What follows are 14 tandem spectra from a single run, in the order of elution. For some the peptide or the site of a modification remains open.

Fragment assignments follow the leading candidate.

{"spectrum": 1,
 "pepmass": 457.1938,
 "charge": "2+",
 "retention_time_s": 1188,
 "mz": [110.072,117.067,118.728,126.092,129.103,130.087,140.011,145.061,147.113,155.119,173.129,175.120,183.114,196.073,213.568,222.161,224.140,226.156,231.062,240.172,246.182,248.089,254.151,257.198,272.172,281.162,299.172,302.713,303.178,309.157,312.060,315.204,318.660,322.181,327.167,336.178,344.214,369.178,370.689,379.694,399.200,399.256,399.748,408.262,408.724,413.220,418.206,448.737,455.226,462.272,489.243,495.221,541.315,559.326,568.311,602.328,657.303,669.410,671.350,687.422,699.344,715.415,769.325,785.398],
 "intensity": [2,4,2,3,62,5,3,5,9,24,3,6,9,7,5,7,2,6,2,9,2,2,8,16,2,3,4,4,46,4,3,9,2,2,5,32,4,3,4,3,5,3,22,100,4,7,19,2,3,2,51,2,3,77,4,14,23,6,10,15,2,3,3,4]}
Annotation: 175.12 y1 +R; 303.18 y2 +Q; 418.21 y3 +D; 489.24 y4 +A; 602.33 y5 +L; 769.33 y6 +S[+79.9663]; 145.06 b2 +GS; 312.06 b3 +S[+79.9663]; 671.35 y6-H3PO4; 336.18 y6-H3PO4²⁺; 379.69 y7-H3PO4²⁺; 327.17 b4-H3PO4; 117.07 a2
Putative peptide: GSS[+79.9663]LADQR
Confidence: very strong
Molecular formula: C32H57N12O17P
Bonds covered: 6 of 7
Protein: Target of Myb1 membrane trafficking protein (TOM1, O60784)

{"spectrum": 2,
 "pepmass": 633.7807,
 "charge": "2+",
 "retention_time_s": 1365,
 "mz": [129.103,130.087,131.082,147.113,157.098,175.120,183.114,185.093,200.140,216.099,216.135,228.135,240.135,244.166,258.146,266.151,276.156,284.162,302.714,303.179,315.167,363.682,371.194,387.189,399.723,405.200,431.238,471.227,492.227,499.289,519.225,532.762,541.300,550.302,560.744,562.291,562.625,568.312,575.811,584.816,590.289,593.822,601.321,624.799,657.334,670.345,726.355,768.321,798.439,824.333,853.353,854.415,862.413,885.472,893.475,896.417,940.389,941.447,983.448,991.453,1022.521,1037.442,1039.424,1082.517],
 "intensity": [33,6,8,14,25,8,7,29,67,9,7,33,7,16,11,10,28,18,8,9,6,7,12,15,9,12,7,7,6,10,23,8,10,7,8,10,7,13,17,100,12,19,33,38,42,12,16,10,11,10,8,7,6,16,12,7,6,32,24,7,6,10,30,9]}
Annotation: 175.12 y1 +R; 303.18 y2 +Q; 431.24 y3 +Q; 657.33 y5 +PE; 824.33 y6 +S[+79.9663]; 1039.42 y8 +SQ; 228.14 b2 +NL; 315.17 b3 +S; 726.36 y6-H3PO4; 363.68 y6-H3PO4²⁺; 854.42 y7-H3PO4; 941.45 y8-H3PO4; 471.23 y8-H3PO4²⁺; 200.14 a2
Putative peptide: NLSQS[+79.9663]PEQQR
Confidence: very strong
Molecular formula: C47H80N17O22P
Bonds covered: 7 of 9
Protein: Protein TAMALIN (TAMALIN, Q7Z6J2)

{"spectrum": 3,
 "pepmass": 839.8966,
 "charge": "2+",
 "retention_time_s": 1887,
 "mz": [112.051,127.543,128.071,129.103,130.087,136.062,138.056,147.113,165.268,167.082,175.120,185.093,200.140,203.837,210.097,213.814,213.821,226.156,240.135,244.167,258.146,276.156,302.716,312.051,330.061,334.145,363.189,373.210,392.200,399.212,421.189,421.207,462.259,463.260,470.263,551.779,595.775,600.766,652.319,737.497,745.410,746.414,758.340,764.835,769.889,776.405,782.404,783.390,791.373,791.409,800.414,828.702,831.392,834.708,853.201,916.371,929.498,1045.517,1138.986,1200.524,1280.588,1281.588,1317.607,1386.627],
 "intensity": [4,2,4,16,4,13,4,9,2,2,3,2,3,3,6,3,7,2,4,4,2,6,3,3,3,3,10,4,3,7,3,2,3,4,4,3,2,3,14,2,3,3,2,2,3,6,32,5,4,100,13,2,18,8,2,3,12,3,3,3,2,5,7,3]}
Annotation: 147.11 y1 +K; 276.16 y2 +E; 363.19 y3 +S; 462.26 y4 +V; 745.41 y7 +PSV; 929.50 y9 +PS; 1280.59 y12 +PSS[+79.9663]; 399.21 b5; 129.10 y1-H2O; 130.09 y1-NH3; 258.15 y2-H2O; 652.32 b8-H3PO4; 916.37 b10-H2O; 373.21 int. SVVS; 470.26 int. PSVVS
Putative peptide: AGGGRPSS[+79.9663]PSPSVVSEK
Confidence: moderate
Other possibilities: AGGGRPS[+79.9663]SPSPSVVSEK, very weak
Same sequence; the site is what is uncertain.
Protein: Calcium-dependent secretion activator 1 (CADPS, Q9ULU8)

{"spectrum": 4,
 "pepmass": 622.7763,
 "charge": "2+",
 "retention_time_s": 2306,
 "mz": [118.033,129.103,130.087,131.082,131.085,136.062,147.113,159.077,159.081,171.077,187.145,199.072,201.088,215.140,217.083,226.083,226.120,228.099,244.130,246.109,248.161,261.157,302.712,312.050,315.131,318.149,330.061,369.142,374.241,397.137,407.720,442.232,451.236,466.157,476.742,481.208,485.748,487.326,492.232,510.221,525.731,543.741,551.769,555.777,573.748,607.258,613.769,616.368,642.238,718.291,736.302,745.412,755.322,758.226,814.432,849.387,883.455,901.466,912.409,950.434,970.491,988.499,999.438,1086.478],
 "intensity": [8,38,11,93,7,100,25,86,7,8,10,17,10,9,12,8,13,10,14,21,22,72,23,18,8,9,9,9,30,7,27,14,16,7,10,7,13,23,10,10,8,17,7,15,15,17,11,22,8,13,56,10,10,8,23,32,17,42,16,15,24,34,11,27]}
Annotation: 147.11 y1 +K; 261.16 y2 +N; 374.24 y3 +I; 487.33 y4 +L; 616.37 y5 +E; 745.41 y6 +E; 912.41 y7 +S[+79.9663]; 999.44 y8 +S; 1086.48 y9 +S; 543.74 y9²⁺; 159.08 b2 +SA; 246.11 b3 +S; 758.23 b7; 129.10 y1-H2O; 130.09 y1-NH3; 244.13 y2-NH3; 814.43 y7-H3PO4; 407.72 y7-H3PO4²⁺; 901.47 y8-H3PO4; 451.24 y8-H3PO4²⁺; 988.50 y9-H3PO4; 228.10 b3-H2O; 315.13 b4-H2O; 131.08 a2; 613.77 precursor-H2O²⁺
Putative peptide: SASSS[+79.9663]EELINK
Confidence: very strong
Molecular formula: C47H82N13O24P
Bonds covered: 9 of 10
Protein: EH domain-binding protein 1 (EHBP1, Q8NDI1)

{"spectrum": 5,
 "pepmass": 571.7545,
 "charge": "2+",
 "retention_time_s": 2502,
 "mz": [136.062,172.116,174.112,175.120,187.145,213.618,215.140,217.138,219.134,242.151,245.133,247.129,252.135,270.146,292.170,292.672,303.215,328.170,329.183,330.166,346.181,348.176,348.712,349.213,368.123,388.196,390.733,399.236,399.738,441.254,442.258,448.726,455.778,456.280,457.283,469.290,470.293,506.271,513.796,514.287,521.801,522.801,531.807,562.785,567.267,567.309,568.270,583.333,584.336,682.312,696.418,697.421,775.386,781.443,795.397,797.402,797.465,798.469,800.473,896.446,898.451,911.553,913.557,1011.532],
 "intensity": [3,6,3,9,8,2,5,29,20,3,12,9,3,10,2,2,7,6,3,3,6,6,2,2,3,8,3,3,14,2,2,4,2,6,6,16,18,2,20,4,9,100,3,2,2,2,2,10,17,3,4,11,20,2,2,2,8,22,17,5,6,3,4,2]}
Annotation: 349.21 y3 +TTK; 775.39 y7; 388.20 y7²⁺; 368.12 b3 +S[+79.9663]SL; 270.15 b3-H3PO4
Putative peptide: S[+79.9663]SLPVDDTTK
Confidence: very weak
Other possibilities: SS[+79.9663]LPVDDTTK, very weak
Same sequence; the site is what is uncertain.

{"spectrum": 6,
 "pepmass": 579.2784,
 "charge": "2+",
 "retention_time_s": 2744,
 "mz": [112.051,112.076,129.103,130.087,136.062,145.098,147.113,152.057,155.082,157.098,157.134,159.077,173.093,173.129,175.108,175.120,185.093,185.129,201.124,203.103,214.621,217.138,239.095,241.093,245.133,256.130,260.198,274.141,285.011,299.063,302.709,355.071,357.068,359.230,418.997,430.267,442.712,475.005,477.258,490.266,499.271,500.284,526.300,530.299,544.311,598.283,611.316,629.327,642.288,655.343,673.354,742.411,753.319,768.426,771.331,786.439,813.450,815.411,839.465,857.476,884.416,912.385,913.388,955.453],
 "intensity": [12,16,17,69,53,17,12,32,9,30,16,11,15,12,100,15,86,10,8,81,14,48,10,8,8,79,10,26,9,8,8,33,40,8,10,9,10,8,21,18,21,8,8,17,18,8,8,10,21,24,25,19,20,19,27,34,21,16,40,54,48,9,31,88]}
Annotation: 147.11 y1 +K; 260.20 y2 +I; 642.29 y5 +NTS[+79.9663]; 771.33 y6 +E; 884.42 y7 +L; 442.71 y7²⁺; 955.45 y8 +A; 203.10 b2 +TT; 274.14 b3 +A; 129.10 y1-H2O; 130.09 y1-NH3; 430.27 y4-H3PO4; 544.31 y5-H3PO4; 673.35 y6-H3PO4; 753.32 y6-H2O; 786.44 y7-H3PO4; 857.48 y8-H3PO4; 185.09 b2-H2O; 256.13 b3-H2O; 175.11 a2; 145.10 int. TA-CO; 155.08 int. TA-H2O; 157.13 int. AL-CO; 173.09 int. TA; 185.13 int. AL
Putative peptide: TTALENTS[+79.9663]IK
Confidence: moderate
Other possibilities: TTALENT[+79.9663]SIK, very weak
Same sequence; the site is what is uncertain.
Protein: Microtubule-associated serine/threonine-protein kinase 3 (MAST3, O60307)

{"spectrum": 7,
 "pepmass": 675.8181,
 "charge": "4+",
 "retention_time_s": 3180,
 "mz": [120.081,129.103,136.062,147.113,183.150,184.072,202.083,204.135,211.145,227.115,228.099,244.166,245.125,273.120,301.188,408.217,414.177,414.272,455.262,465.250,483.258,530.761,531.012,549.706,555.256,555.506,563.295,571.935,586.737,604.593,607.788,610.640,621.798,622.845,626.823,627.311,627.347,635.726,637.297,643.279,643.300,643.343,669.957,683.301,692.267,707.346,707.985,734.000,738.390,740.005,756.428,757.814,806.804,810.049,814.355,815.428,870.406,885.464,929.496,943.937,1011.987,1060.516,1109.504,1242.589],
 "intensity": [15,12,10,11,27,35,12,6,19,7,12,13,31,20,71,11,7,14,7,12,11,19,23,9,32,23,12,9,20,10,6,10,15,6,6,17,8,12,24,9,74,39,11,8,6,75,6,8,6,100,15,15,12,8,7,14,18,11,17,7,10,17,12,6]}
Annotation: 147.11 y1 +K; 244.17 y2 +P; 738.39 y7; 885.46 y8 +F; 1242.59 y13; 621.80 y13²⁺; 1109.50 y22²⁺; 740.01 y22³⁺; 810.05 y24³⁺ +PL; 202.08 b3 +GSG; 273.12 b4 +A; 483.26 b6 +PL; 129.10 y1-H2O; 1011.99 y21-H3PO4²⁺; 1060.52 y22-H3PO4²⁺; 184.07 b3-H2O; 465.25 b6-H2O; 245.13 a4; 455.26 a6; 120.08 Imm-F
Putative peptide: GSGAPLPPS[+79.9663]GSKDQVGGGGEFGGHDKPK
Confidence: weak
Other possibilities: GSGAPLPPSGS[+79.9663]KDQVGGGGEFGGHDKPK, weak
Same sequence; the site is what is uncertain.
Protein: Vesicular inhibitory amino acid transporter (SLC32A1, Q9H598)

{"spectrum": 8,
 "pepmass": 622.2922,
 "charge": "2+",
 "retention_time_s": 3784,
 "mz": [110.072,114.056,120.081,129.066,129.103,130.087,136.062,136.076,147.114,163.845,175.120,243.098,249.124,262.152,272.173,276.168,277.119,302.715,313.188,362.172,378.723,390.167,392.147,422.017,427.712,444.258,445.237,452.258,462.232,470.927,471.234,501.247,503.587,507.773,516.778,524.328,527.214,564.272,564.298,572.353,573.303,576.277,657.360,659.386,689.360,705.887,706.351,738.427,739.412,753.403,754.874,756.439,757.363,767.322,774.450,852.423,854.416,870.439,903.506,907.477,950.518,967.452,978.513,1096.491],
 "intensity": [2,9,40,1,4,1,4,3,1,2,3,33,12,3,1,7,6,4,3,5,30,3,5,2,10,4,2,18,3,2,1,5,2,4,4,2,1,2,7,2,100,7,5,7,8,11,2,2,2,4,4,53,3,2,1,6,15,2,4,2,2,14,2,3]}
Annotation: 175.12 y1 +R; 276.17 y2 +T; 757.36 y6; 854.42 y7 +P; 427.71 y7²⁺; 501.25 y8²⁺ +F; 114.06 b1 +[+42.0106]-A; 243.10 b2 +E; 390.17 b3 +F; 444.26 y4-H3PO4; 572.35 y5-H3PO4; 659.39 y6-H3PO4; 756.44 y7-H3PO4; 378.72 y7-H3PO4²⁺; 903.51 y8-H3PO4; 452.26 y8-H3PO4²⁺; 516.78 y9-H3PO4²⁺; 870.44 b8-H3PO4; 362.17 a3; 573.30 precursor-H3PO4²⁺; 249.12 int. EF-CO; 277.12 int. EF; 313.19 int. PSK; 120.08 Imm-F
Putative peptide: [+42.0106]-AEFPSKVS[+79.9663]TR
Confidence: strong
Other possibilities: [+42.0106]-AEFPS[+79.9663]KVSTR, very weak
Same sequence; the site is what is uncertain.
Molecular formula: C51H83N14O20P
Bonds covered: 6 of 9
Protein: Plasmolipin (PLLP, Q9Y342)

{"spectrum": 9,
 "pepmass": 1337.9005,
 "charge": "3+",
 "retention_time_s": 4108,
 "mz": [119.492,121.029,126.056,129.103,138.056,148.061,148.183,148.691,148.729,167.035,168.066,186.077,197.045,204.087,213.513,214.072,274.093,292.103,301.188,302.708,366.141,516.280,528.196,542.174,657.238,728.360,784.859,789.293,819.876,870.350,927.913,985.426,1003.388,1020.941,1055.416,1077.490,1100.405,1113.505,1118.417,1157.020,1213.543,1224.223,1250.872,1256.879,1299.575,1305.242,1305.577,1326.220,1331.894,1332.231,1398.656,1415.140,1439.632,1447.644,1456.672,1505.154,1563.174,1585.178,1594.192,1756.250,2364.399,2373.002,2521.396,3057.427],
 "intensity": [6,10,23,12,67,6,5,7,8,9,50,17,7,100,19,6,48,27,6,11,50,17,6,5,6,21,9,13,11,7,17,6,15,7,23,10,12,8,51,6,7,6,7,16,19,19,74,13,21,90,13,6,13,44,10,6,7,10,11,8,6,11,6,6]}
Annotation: 301.19 y3 +GPK; 516.28 y5 +TN; 728.36 y7 +PD; 819.88 y16²⁺; 927.91 y18²⁺ +TD; 985.43 y19²⁺ +D; 1020.94 y20²⁺ +A; 1077.49 y21²⁺ +L; 1213.54 y24²⁺ +NSA; 1447.64 y28²⁺; 1505.15 y29²⁺ +D; 789.29 b7; 1003.39 b9 +VD; 1118.42 b10 +D; 129.10 y1-H2O; 1398.66 y28-H3PO4²⁺; 657.24 b6-NH3; 870.35 b8-H2O; 1100.41 b10-H2O; 1305.24 precursor-H3PO4³⁺; 1331.89 precursor-H2O³⁺; 1332.23 precursor-NH3³⁺; 1305.58 precursor-H3PO4³⁺ iso1
Putative peptide: EDEKGDDVDDPENQNSALADTDASGGLTKES[+79.9663]PDTNGPK
Confidence: moderate
Other possibilities: EDEKGDDVDDPENQNSALADTDASGGLT[+79.9663]KESPDTNGPK, very weak
Same sequence; the site is what is uncertain.
Protein: A-kinase anchor protein 12 (AKAP12, Q02952)

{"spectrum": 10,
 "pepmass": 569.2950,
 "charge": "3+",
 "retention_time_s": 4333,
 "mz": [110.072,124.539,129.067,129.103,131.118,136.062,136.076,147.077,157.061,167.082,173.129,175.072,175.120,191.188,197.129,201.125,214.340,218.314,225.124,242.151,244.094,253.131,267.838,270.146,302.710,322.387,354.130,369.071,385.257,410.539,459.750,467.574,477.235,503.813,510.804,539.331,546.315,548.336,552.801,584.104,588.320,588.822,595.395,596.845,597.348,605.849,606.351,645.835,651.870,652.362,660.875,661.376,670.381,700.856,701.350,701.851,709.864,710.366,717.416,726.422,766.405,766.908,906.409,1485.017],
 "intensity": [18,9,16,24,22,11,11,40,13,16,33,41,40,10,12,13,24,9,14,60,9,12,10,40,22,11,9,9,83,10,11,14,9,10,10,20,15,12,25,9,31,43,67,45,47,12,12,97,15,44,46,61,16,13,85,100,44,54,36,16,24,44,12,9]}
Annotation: 175.12 y1 +R; 385.26 y3 +PI; 595.40 y5 +PI; 459.75 y7²⁺ +RS[+79.9663]; 552.80 y9²⁺ +SV; 588.32 y10²⁺ +A; 645.84 y11²⁺ +D; 709.86 y12²⁺ +Q; 766.41 y13²⁺ +L; 175.07 b2 +SS; 503.81 y9-H3PO4²⁺; 539.33 y10-H3PO4²⁺; 596.85 y11-H3PO4²⁺; 660.88 y12-H3PO4²⁺; 700.86 y12-H2O²⁺; 701.35 y12-NH3²⁺; 717.42 y13-H3PO4²⁺; 157.06 b2-H2O; 270.15 b3-H2O; 147.08 a2; 173.13 int. SL-CO; 201.13 int. SL; 242.15 int. LQ; 244.09 int. QD; 588.82 y10²⁺ iso1; 597.35 y11-H3PO4²⁺ iso1; 661.38 y12-H3PO4²⁺ iso1; 701.85 y12-NH3²⁺ iso1; 710.37 y12²⁺ iso1; 766.91 y13²⁺ iso1
Putative peptide: SSLQDASVRS[+79.9663]PIPIR
Confidence: strong
Molecular formula: C69H121N22O26P
Bonds covered: 9 of 14
Protein: Band 4.1-like protein 4B (EPB41L4B, Q9H329)

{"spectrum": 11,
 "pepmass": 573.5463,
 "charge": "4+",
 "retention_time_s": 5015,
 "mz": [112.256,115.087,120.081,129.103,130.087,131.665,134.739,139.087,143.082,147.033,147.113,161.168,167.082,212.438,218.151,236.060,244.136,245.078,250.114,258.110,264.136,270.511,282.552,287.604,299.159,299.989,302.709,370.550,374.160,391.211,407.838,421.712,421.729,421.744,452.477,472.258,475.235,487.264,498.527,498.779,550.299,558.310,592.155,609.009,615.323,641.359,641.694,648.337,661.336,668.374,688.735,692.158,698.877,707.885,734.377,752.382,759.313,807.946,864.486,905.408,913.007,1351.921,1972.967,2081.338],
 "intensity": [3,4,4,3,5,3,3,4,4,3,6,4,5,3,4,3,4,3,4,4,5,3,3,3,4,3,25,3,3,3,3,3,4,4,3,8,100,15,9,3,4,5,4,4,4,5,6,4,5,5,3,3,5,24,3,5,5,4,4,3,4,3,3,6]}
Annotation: 487.26 y5; 244.14 y5²⁺; 615.32 y6 +Q; 752.38 y7 +H; 558.31 y10²⁺ +HLI; 707.89 y13²⁺ +PTT; 472.26 y13³⁺; 807.95 y15²⁺ +SI; 864.49 y16²⁺ +L; 913.01 y17²⁺ +P; 609.01 y17³⁺; 641.36 y18³⁺ +P; 299.16 y6-H2O²⁺; 734.38 y7-H2O; 698.88 y13-H2O²⁺; 550.30 int. PTTHL; 641.69 y18³⁺ iso1
Putative peptide: TTS[+79.9663]PPLSIPTTHLIHQPAGSR
Confidence: moderate
Other possibilities: T[+79.9663]TSPPLSIPTTHLIHQPAGSR, very weak; TT[+79.9663]SPPLSIPTTHLIHQPAGSR, very weak
Same sequence; the site is what is uncertain.
Protein: Rho GTPase-activating protein 21 (ARHGAP21, Q5T5U3)

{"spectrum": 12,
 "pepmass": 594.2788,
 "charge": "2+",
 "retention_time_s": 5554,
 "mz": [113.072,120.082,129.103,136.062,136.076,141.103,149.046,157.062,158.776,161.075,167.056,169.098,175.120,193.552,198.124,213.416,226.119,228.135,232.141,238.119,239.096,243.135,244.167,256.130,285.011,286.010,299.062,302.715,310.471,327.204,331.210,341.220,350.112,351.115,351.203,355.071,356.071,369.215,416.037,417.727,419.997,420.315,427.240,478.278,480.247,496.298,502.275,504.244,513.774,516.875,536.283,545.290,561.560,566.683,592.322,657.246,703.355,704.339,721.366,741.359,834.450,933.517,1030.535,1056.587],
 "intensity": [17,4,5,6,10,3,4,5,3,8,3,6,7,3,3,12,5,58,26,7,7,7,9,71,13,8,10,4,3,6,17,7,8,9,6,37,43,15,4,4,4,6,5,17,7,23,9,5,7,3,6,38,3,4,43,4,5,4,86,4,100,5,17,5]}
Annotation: 175.12 y1 +R; 232.14 y2 +G; 331.21 y3 +V; 478.28 y4 +F; 592.32 y5 +N; 721.37 y6 +E; 834.45 y7 +L; 417.73 y7²⁺; 933.52 y8 +V; 703.36 y6-H2O; 704.34 y6-NH3; 157.06 b2-H3PO4; 256.13 b3-H3PO4; 369.22 b4-H3PO4; 545.29 precursor-H3PO4²⁺; 243.14 int. LE; 504.24 int. LENF; 120.08 Imm-F
Putative peptide: SS[+79.9663]VLENFVGR
Confidence: moderate
Other possibilities: S[+79.9663]SVLENFVGR, very weak
Same sequence; the site is what is uncertain.

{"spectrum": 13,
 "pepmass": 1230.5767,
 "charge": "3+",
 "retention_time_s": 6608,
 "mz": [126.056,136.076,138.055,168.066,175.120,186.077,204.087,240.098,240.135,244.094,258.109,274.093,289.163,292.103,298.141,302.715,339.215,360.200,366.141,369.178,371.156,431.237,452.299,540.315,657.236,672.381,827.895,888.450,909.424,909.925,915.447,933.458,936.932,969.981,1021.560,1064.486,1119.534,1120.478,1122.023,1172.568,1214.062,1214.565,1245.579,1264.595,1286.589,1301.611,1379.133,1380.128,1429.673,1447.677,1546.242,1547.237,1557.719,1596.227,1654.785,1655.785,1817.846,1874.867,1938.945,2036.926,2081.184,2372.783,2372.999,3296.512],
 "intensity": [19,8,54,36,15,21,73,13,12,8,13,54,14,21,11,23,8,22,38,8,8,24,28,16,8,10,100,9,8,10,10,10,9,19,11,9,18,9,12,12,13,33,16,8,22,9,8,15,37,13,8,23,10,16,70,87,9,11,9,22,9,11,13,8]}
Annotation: 175.12 y1 +R; 289.16 y2 +N; 360.20 y3 +A; 431.24 y4 +A; 672.38 y6 +QL; 1172.57 y10; 1301.61 y11 +E; 1429.67 y13 +GA; 1557.72 y15 +GA; 1654.79 y16 +P; 827.90 y16²⁺; 1817.85 y17 +Y; 909.42 y17²⁺; 1874.87 y18 +G; 1122.02 y22²⁺; 1214.06 y24²⁺ +PS; 1379.13 y27²⁺ +WGS; 933.46 b8; 1119.53 b9 +W; 1447.68 b13; 936.93 b18²⁺; 1064.49 y21-H2O²⁺; 339.22 b3-H3PO4; 452.30 b4-H3PO4; 915.45 b8-H2O; 1021.56 b9-H3PO4; 1245.58 b11-H2O; 240.10 int. EQ-H2O; 258.11 int. EQ; 298.14 int. PEA; 369.18 int. SPSP; 136.08 Imm-Y; 909.93 y17²⁺ iso1; 1214.57 y24²⁺ iso1; 1655.79 y16 iso1
Putative peptide: RLS[+79.9663]LPNTAWGSPSPEAAGYPGAGAEDEQQQLAANR
Confidence: very strong
Molecular formula: C154H238N47O57P
Bonds covered: 16 of 34
Protein: Protein MTSS 2 (MTSS2, Q765P7)

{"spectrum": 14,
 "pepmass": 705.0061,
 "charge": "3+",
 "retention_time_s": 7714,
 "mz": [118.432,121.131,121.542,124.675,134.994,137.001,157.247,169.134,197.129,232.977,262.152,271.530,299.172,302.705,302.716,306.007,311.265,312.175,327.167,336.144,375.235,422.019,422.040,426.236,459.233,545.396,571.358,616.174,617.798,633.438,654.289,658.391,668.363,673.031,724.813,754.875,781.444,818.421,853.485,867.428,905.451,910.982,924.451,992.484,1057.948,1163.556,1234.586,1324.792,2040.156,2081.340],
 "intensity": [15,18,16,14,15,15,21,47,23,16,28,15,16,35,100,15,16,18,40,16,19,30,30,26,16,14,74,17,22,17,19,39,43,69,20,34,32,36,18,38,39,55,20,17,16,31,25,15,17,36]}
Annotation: 262.15 y2 +SR; 375.24 y3 +L; 571.36 y5 +PV; 658.39 y6 +S; 818.42 y7 +C[+57.0215]; 905.45 y8 +S; 992.48 y9 +S; 1163.56 y12 +GGG; 1234.59 y13 +A; 617.80 y13²⁺; 327.17 b4-H3PO4; 426.24 b5-H3PO4; 668.36 b7-H3PO4; 781.44 b8-H3PO4; 299.17 int. IAGG
Putative peptide: S[+79.9663]GSIVELIAGGGSSC[+57.0215]SPVLSR
Confidence: weak
Other possibilities: SGS[+79.9663]IVELIAGGGSSC[+57.0215]SPVLSR, weak
Same sequence; the site is what is uncertain.
Protein: Huntingtin (HTT, P42858)

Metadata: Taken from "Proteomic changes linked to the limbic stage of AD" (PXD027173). The origin of the sample is Homo sapiens. The sample: material: brain tissue, perirhinal cortex; clinical group: Alzheimer's disease (Braak stage III-IV); extract: Fe(III)-IMAC phosphopeptide enrichment. The digestion used trypsin. The mass spectrometer used was Q Exactive HF, with HCD as the fragmentation method.